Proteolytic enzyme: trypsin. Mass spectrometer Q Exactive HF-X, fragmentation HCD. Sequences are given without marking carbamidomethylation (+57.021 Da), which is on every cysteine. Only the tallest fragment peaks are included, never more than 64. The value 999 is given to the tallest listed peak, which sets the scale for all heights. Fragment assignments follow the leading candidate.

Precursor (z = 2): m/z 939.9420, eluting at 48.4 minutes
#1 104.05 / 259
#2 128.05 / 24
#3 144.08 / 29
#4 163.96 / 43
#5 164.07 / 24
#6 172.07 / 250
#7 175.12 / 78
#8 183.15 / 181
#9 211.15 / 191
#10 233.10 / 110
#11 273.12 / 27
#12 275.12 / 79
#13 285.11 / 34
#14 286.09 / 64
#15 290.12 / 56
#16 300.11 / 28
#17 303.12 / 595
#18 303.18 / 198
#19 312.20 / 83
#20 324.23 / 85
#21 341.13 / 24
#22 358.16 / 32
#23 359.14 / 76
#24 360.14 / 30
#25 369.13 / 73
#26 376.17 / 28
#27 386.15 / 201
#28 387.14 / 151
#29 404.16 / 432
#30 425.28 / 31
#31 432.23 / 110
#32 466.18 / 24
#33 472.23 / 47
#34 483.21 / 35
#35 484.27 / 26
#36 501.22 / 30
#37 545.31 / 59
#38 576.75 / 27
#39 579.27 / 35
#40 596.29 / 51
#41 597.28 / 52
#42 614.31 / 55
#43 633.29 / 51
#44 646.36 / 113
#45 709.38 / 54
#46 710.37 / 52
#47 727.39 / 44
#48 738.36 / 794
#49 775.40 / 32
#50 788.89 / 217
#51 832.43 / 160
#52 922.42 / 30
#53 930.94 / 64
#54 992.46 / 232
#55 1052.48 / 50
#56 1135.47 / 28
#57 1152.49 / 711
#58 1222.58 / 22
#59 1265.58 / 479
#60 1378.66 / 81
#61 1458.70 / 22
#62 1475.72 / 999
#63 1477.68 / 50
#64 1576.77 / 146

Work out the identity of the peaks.
175.12 is y_1; 303.18 is y_2; 432.23 is y_3; 545.31 is y_4; 646.36 is y_5; 775.40 is y_6; 832.43 is y_7; 992.46 is y_8; 1152.49 is y_9; 576.75 is y_9^2; 1265.58 is y_10; 633.29 is y_10^2; 1378.66 is y_11; 1475.72 is y_12; 738.36 is y_12^2; 1576.77 is y_13; 788.89 is y_13^2; 172.07 is b_2; 303.12 is b_3; 404.16 is b_4; 501.22 is b_5; 614.31 is b_6; 727.39 is b_7; 1135.47 is y_9-NH3; 1458.70 is y_12-NH3; 285.11 is b_3-H2O; 286.09 is b_3-NH3; 386.15 is b_4-H2O; 387.14 is b_4-NH3; 483.21 is b_5-H2O; 596.29 is b_6-H2O; 597.28 is b_6-NH3; 709.38 is b_7-H2O; 710.37 is b_7-NH3; 144.08 is a_2; 275.12 is a_3; 376.17 is a_4; 930.94 is prec-H2O^2; 183.15 is PI-CO internal; 211.15 is PI internal; 233.10 is MT internal; 290.12 is GMT internal; 312.20 is TPI internal; 324.23 is PII internal; 425.28 is TPII internal; 484.27 is PIIC internal; 104.05 is immonium M

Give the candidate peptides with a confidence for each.
NGMTPIICCGETLEQR
Reliability: very strong, 99%

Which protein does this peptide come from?
Triosephosphate isomerase (tpiA, A0A2R7ZY68, Carnobacterium divergens), residues 119 to 134; it is shared, with other genes numbering 1.

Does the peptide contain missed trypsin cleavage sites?
No missed sites.